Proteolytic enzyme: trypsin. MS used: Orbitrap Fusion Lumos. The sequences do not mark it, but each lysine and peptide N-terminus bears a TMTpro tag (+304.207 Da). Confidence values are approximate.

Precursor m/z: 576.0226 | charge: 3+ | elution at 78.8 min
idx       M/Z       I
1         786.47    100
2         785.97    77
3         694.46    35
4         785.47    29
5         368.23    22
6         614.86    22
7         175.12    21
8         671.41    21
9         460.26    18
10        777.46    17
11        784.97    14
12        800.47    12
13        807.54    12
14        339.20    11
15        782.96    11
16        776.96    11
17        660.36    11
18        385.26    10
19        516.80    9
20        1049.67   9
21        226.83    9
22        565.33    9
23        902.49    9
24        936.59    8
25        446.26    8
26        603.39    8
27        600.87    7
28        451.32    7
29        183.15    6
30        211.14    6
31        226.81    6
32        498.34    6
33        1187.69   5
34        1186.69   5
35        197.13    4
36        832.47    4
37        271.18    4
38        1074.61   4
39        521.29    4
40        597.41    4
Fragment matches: 175.12 [y1+] | 385.26 [y3+] | 498.34 [y4+] | 597.41 [y5+] | 694.46 [y6+] | 807.54 [y7+] | 936.59 [y8+] | 1049.67 [y9+] | 603.39 [y10++] | 521.29 [b2+] | 339.20 [b3++] | 460.26 [b5++] | 516.80 [b6++] | 565.33 [b7++] | 614.86 [b8++] | 671.41 [b9++] | 271.18 [y2-NH3+] | 368.23 [y3-NH3+] | 660.36 [b3-NH3+] | 902.49 [b5-NH3+] | 183.15 [internal IP-CO] | 197.13 [internal PV] | 211.14 [internal IP]
Potential peptides:
* SERIEIPVLPLR	secure, 99%
Modified residues: only the fixed ones
Elemental formula: C72[13C]7H137N19[15N]2O21
Theoretical neutral mass: 1725.0473 Da
Mass error: -0.8 ppm
Explained intensity: 45%
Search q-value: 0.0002
Observed mass: 1725.046 Da
Order taken from the database: S1-E2, P10-L11